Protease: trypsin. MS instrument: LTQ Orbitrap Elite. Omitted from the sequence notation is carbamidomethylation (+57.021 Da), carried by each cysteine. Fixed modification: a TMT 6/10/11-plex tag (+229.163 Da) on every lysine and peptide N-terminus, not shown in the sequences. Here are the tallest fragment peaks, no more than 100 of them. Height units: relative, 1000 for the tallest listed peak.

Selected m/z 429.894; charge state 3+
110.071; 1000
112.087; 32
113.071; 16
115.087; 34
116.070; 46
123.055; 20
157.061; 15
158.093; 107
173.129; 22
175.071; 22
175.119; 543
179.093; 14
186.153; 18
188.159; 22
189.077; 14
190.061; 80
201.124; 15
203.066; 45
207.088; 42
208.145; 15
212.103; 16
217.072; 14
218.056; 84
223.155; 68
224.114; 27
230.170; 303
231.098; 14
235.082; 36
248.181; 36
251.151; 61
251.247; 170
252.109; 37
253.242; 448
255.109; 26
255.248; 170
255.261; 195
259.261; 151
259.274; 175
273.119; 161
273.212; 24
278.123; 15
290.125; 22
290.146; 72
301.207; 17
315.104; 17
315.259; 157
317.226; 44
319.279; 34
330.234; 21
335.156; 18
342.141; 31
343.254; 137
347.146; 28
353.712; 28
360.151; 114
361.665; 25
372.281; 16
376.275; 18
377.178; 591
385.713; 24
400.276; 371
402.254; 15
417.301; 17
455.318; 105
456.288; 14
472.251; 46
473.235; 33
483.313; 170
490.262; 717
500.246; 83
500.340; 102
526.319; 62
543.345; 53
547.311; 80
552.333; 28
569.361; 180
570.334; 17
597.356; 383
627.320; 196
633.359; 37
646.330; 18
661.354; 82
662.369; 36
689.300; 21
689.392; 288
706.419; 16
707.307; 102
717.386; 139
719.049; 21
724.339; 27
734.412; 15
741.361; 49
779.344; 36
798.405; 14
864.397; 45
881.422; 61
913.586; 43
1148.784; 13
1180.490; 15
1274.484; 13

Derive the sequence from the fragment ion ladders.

The precursor ion (m/z 429.894, charge 3+) has a neutral mass of 1286.660 Da.

y series, C-terminal residue first, counted from water plus a proton (19.018):
y1 175.119: +156.101 = R
y2 290.146: +115.027 = D
y3 377.178: +87.032 = S
y4 490.262: +113.084 = L/I
y5 627.320: +137.058 = H
y6 741.361: +114.041 = N
MH+ exceeds the last y ion by 546.31, corresponding to a gap, not read here

The b ladder begins at 1.007 (a proton) and is read from the N-terminus:
b1 343.254: +342.247 = L/I with the terminal +229.16
b2 400.276: +57.022 = G
b3 547.311: +147.035 = M(+15.99)
b4 661.354: +114.043 = N
b5 798.405: +137.051 = H

Match = LGM[Oxidation]NHLSDR, mass (calc.) = 1286.660 Da. The mass differences alone cannot distinguish L from I.

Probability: 0.99
Ion assignments:
175.119 → y1
290.146 → y2
377.178 → y3
490.262 → y4
627.320 → y5
741.361 → y6
343.254 → b1
400.276 → b2
547.311 → b3
661.354 → b4
798.405 → b5
158.093 → y1-NH3
273.119 → y2-NH3
360.151 → y3-NH3
472.251 → y4-H2O
473.235 → y4-NH3
724.339 → y6-NH3
881.422 → y8-CH4SO
483.313 → b3-CH4SO
597.356 → b4-CH4SO
734.412 → b5-CH4SO
315.259 → a1
372.281 → a2
633.359 → a4
173.129 → internal-LS-CO
175.071 → internal-SD-CO
201.124 → internal-LS
203.066 → internal-SD
223.155 → internal-HL-CO
224.114 → internal-NH-CO
251.151 → internal-HL
252.109 → internal-NH
110.071 → immonium H
112.087 → immonium R-NH3
230.170 → whole tag